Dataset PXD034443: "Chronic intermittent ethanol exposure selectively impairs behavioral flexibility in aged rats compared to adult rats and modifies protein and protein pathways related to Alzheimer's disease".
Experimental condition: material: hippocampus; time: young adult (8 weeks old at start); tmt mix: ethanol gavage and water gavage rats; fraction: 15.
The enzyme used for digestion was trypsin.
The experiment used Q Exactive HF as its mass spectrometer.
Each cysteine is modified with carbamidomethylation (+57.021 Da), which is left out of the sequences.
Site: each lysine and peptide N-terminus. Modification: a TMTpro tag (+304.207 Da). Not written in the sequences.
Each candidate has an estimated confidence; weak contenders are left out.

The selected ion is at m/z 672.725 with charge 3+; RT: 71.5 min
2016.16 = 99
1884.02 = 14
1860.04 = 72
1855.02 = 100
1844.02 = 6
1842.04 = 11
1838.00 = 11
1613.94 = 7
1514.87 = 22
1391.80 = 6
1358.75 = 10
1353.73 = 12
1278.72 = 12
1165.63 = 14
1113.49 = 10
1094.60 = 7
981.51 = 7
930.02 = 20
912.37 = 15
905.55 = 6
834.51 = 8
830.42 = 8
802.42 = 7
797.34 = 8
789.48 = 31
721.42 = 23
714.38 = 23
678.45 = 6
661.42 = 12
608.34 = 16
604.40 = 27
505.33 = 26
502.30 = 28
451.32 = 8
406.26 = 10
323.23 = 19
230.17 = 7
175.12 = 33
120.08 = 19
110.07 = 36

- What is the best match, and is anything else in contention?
  TAMLLALQRPDVVER
How sure: 99%

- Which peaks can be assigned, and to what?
  y1 175.12
b1 406.26
y4 502.30
b3 608.34
y6 714.38
b4 721.42
b5 834.51
b6 905.55
y8-17 981.51
y9-17 1094.60
y10-17 1165.63
y11-17 1278.72
y12-17 1391.80
b11 1514.87
b12 1613.94
b14 1842.04
prec 2016.16